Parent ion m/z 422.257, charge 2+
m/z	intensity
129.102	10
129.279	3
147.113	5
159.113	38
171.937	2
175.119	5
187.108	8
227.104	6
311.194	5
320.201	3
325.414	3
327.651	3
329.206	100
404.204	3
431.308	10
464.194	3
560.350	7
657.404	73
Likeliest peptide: SVPEKKR [0.99]
PTMs: none | Formula: C36H66N12O11 | Explained intensity: 87% | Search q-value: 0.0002 | Protein: Uncharacterized protein (Amuc_2170, B2UPU9) | Species: Akkermansia muciniphila | Order not fixed by the main ion series: S1-V2
Explained peaks:
y(1): 175.119
y(3): 431.308
y(4): 560.350
y(5): 657.404
y(5)++: 329.206
b(2): 187.108
y(5)-H2O++: 320.201
a(2): 159.113
int PE: 227.104

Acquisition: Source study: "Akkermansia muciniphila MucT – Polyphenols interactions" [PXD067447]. The analysed material came from Akkermansia muciniphila ATCC BAA-835. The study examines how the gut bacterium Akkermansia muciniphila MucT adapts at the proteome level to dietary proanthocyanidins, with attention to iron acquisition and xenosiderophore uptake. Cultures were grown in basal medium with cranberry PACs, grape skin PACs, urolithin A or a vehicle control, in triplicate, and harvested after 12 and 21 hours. The sample: strain: MucT (ATCC BAA-835); material: cells; medium: basal medium; treatment: vehicle control; time: 12 h. The protease used was trypsin. Recorded with HCD fragmentation (instrument: Orbitrap Exploris 480).